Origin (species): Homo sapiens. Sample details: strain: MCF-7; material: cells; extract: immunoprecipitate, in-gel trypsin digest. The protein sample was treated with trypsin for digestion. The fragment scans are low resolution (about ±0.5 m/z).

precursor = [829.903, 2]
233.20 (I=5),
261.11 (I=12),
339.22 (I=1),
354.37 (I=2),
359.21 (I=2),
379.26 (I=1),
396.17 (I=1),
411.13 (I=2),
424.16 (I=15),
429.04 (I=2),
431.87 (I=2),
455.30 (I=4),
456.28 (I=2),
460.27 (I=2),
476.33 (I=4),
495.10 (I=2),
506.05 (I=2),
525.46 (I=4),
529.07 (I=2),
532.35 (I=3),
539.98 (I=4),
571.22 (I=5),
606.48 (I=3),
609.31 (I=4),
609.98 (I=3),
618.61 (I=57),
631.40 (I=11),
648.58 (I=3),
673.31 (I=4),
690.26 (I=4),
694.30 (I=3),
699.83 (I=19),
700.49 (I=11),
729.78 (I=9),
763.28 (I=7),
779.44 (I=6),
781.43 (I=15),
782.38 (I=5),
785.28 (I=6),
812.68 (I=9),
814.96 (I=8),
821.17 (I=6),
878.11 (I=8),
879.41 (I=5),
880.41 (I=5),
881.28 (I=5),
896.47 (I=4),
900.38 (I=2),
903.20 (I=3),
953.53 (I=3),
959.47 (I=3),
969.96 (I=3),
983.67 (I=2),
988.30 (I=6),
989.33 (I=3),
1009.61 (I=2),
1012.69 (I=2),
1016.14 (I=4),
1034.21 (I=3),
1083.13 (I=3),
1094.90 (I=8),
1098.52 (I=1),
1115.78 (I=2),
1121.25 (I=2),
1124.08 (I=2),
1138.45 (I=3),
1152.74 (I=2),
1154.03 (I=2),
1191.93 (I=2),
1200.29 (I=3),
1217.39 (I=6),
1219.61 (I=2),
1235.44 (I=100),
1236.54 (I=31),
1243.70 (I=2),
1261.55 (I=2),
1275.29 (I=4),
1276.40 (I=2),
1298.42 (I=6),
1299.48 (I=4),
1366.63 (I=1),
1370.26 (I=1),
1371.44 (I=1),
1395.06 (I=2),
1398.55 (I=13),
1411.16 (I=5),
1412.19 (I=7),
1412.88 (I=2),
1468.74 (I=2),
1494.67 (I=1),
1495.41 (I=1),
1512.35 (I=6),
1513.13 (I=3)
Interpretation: [+26.0157]-SFYPEEVSSM[+15.9949]VLTK
Certainty: good, 85%
PTMs: an acetaldehyde adduct on the N-terminus and oxidation on M10
Intensity explained: 55%
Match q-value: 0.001
Precursor neutral mass: 1657.791 Da
Order not fixed by the main ion series: S1-F2, S9-M10, L12-K14
Peaks accounted for:
- y4, 460.27
- y6, 694.30
- y7, 781.43
- y8, 880.41
- y10, 1138.45
- y11, 1235.44
- y11^2, 618.61
- y12, 1398.55
- y12^2, 699.83
- b2, 261.11
- b3, 424.16
- b7, 878.11
- b11, 1298.42
- y7-18, 763.28
- y11-18, 1217.39
- b9-18, 1034.21
- y7 M+1, 782.38
- y11 M+1, 1236.54
- b11 M+1, 1299.48